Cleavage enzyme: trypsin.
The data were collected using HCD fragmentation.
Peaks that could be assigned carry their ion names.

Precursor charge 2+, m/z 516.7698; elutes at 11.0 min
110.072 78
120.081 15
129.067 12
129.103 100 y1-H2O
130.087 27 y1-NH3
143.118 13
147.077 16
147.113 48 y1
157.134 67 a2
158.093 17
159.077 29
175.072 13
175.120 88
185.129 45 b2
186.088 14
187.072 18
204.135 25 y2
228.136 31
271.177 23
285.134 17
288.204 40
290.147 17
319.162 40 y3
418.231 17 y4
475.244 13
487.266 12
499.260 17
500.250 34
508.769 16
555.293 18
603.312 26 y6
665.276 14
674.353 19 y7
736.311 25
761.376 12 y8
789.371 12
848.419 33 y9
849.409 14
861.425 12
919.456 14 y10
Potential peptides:
1. LASSAGQVN(+0.98)GK | 99%
Modifications: deamidation on N9; Calculated monoisotopic mass: 1031.5247 Da; Precursor mass error: +0.3 ppm; Share of listed intensity explained: 43%; Bond coverage: 9 of 10; Order not fixed by the main ion series: G6-Q7